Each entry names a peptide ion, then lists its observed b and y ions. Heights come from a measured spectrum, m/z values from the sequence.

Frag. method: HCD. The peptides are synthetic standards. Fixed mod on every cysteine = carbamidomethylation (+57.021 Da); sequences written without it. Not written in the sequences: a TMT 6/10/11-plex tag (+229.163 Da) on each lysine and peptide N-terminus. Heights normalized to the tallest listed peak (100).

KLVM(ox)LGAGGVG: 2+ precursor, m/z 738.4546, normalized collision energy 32
175.108 6 y2
232.129 2 y3
289.151 3 y4
360.188 3 y5
417.209 3 y6
530.354 18 b5²⁺
558.864 40 b6²⁺
587.428 10 b1
594.383 45 b7²⁺
622.894 43 b8²⁺
651.404 100 b9²⁺
677.329 1 y8
700.512 7 b2
700.939 41 b10²⁺
799.581 12 b3
946.616 5 b4
1059.700 3 b5
1116.722 2 b6
1187.759 2 b7
1244.780 1 b8
1301.802 2 b9

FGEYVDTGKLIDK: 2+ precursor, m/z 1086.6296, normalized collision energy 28
376.276 100 y1
377.239 11 b1
491.303 17 y2
563.303 18 b3
604.387 4 y3
616.903 46 y7²⁺
674.416 5 y8²⁺
717.471 7 y4
723.950 4 y9²⁺
726.366 11 b4
728.398 5 b9²⁺
784.940 7 b10²⁺
805.482 10 y10²⁺
825.434 14 b5
898.995 73 b12²⁺
940.461 58 b6
1041.509 6 b7
1074.729 3 y5
1131.750 6 y6
1232.798 31 y7
1347.825 7 y8
1446.893 3 y9
1455.788 3 b9
1796.984 11 b12

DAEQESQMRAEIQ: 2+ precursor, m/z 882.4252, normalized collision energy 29
147.076 17 y1
260.160 12 y2
345.197 49 b1
416.234 15 b2
460.240 2 y4
545.277 34 b3
616.341 6 y5
652.809 26 b9²⁺
673.335 17 b4
688.327 9 b10²⁺
747.382 8 y6
752.849 100 b11²⁺
802.378 27 b5
809.391 56 b12²⁺
889.410 12 b6
962.472 23 y8
1017.469 16 b7
1091.515 8 y9
1148.509 7 b8
1219.574 17 y10
1348.616 9 y11
1419.653 25 y12
1504.690 3 b11
1617.774 1 b12

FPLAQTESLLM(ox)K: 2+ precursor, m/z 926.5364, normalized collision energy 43
376.276 37 y1
377.239 100 b1
474.291 15 b2
523.311 4 y2
587.375 27 b3
636.395 3 y3
658.413 20 b4
786.471 12 b5
836.511 1 y5
887.519 5 b6
1016.561 7 b7
1066.602 1 y7
1103.593 9 b8
1216.677 3 b9
1329.762 2 b10

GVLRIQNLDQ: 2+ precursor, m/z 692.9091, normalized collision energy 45
147.076 30 y1
262.103 25 y2
287.192 37 b1
384.768 3 b5²⁺
386.260 100 b2
448.798 12 b6²⁺
499.344 58 b3
505.819 19 b7²⁺
562.361 4 b8²⁺
619.875 18 b9²⁺
655.445 4 b4
768.529 7 b5
896.588 1 b6
999.558 1 y8
1010.631 9 b7
1098.627 4 y9